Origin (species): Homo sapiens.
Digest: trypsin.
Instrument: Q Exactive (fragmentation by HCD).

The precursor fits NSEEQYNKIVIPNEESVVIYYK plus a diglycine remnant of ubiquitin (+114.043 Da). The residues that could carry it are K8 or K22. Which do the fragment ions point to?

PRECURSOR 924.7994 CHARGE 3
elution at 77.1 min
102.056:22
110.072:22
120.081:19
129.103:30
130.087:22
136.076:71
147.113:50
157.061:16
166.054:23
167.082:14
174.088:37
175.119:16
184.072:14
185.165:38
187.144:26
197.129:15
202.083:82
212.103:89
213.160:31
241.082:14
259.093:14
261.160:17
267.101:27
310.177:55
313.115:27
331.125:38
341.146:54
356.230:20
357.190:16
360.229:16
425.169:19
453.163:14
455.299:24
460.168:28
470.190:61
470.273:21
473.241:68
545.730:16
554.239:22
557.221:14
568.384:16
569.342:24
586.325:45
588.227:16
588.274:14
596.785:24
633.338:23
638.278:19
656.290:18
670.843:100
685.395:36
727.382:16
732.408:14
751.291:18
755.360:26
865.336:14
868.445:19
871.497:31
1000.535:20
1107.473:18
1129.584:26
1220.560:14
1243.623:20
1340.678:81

Localization to K8 is in line with y3 at 473.241, y11++ at 670.843 and y11 at 1340.678; localization to K22 is not. The site is K8, that is, NSEEQYNK[GG]IVIPNEESVVIYYK.

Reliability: secure, 99%
Fragment assignments:
* 147.113 = y1
* 310.177 = y2
* 473.241 = y3
* 586.325 = y4
* 685.395 = y5
* 871.497 = y7
* 1000.535 = y8
* 1129.584 = y9
* 1243.623 = y10
* 1340.678 = y11
* 670.843 = y11++
* 727.382 = y12++
* 202.083 = b2
* 331.125 = b3
* 460.168 = b4
* 588.227 = b5
* 751.291 = b6
* 865.336 = b7
* 1107.473 = b8
* 554.239 = b8++
* 1220.560 = b9
* 129.103 = y1-H2O
* 130.087 = y1-NH3
* 184.072 = b2-H2O
* 313.115 = b3-H2O
* 545.730 = b8-NH3++
* 174.088 = a2
* 185.165 = int. IV-CO
* 212.103 = int. PN
* 213.160 = int. IV
* 241.082 = int. EE-H2O
* 259.093 = int. EE
* 341.146 = int. PNE
* 356.230 = int. K[GG]I
* 357.190 = int. NK[GG]
* 455.299 = int. K[GG]IV
* 470.190 = int. PNEE
* 470.273 = int. NK[GG]I
* 557.221 = int. PNEES
* 568.384 = int. K[GG]IVI
* 569.342 = int. NK[GG]IV
* 633.338 = int. YNK[GG]I
* 656.290 = int. PNEESV
* 102.056 = imm E
* 136.076 = imm Y